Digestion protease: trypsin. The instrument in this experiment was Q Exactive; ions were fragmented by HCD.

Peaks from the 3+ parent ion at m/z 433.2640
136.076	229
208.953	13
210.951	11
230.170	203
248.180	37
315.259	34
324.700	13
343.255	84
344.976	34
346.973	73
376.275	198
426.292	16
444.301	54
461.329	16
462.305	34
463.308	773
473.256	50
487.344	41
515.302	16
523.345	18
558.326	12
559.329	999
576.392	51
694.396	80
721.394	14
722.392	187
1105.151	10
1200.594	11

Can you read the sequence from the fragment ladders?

A precursor at m/z 433.2640 with charge 3+ means a neutral mass of 1296.770 Da.

The y ions, taken from the C-terminus, build up from water plus a proton (19.018):
y1 376.275: +357.257 = K(+229.16)
y2 463.308: +87.033 = S
y3 576.392: +113.084 = L/I
Step from the last y ion to MH+: 721.39 = a stretch of undetermined residues

b series (read from the N-terminus; start 1.007, a proton):
b1 343.255: +342.248 = L/I with the terminal +229.16
b2 444.301: +101.046 = T
b3 559.329: +115.028 = D
b4 722.392: +163.063 = Y
Whole peptide (MH+, less water) minus the last b ion: 557.37 = a stretch of undetermined residues

Peptide matched to the spectrum: [+229.1629]-LTDYISK[+229.1629], computed mass 1296.769 Da. Note that the steps do not separate L from I.

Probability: 0.98
Fragment assignments: 559.329 -> b3+ | 463.308 -> y2+ | 136.076 -> immonium Y | 230.170 -> tag ion | 376.275 -> y1+ | 722.392 -> b4+ | 343.255 -> b1+ | 694.396 -> a4+ | 444.301 -> b2+ | 576.392 -> y3+ | 315.259 -> a1+ | 426.292 -> b2-H2O+